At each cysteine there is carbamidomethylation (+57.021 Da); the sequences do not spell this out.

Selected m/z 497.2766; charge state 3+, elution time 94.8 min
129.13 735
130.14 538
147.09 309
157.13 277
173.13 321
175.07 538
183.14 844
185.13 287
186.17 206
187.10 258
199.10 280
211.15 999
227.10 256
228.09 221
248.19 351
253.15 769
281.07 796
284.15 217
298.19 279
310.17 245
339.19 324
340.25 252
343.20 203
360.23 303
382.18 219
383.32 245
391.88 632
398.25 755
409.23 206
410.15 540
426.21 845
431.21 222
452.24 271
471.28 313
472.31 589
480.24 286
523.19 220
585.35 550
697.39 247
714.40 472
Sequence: RWKPEILDGFTK - high
Elemental formula: C70H108N18O18; Precursor mass error: -0.6 ppm; Share of listed intensity explained: 18%; Cleavages seen: 7 of 11; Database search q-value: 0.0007; Residues the ladder does not order: R1-W2, P4-E5, G9-F10
Ion assignments: 147.09: y1+; 248.19: y2+; 452.24: y4+; 284.15: y5++; 383.32: y10+++; 343.20: b2+; 471.28: b3+; 697.39: b5+; 129.13: a1+ or y1-H2O+

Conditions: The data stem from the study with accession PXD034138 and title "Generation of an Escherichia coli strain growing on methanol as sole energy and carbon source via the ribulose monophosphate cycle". organism=Escherichia coli. The peptides result from digestion with trypsin. Tandem mass spectra were obtained on Orbitrap Fusion Lumos. Fragment masses are of low resolution, good to about 0.5 m/z.